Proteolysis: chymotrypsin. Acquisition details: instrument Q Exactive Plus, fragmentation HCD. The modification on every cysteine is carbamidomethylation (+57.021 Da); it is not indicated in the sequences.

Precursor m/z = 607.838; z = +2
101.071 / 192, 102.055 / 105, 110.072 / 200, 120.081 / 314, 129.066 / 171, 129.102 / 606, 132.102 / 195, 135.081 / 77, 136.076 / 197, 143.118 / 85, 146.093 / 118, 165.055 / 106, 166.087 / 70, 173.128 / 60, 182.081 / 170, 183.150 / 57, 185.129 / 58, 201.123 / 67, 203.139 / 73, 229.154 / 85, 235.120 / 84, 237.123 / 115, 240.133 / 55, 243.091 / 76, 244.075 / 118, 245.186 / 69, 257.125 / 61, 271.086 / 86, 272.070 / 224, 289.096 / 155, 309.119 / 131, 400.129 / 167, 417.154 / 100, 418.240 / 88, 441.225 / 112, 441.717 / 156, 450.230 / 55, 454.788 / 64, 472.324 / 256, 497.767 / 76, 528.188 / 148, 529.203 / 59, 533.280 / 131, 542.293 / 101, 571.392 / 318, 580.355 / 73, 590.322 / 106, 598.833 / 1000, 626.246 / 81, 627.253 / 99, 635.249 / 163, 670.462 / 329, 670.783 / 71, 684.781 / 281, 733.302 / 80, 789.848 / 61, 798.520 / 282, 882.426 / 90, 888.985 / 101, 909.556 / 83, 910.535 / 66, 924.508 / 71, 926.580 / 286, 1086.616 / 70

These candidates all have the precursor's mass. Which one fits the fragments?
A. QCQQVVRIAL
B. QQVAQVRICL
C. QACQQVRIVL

Chosen: A (QCQQVVRIAL). Matching the b and y ions to the spectrum gives 12 for A, 4 for B and 3 for C.

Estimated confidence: 99%
Identified fragments: p-H2O++ 598.833 | y6+ 670.462 | y5+ 571.392 | y8+ 926.580 | y7+ 798.520 | y4+ 472.324 | b2-NH3+ 272.070 | y1+ 132.102 | a1+ 101.071 | b3-NH3+ 400.129 | b7-NH3++ 441.717 | b2+ 289.096 | b4-NH3+ 528.188 | b9-H2O++ 533.280 | b7-H2O++ 441.225 | b9++ 542.293 | b3+ 417.154 | b5-NH3+ 627.253 | b7-NH3+ 882.426 | b2-H2O+ 271.086 | y8-NH3+ 909.556 | b8-H2O++ 497.767 | y2+ 203.139 | y9+ 1086.616 | QQ internal 257.125 | y2-H2O+ 185.129 | b7++ 450.230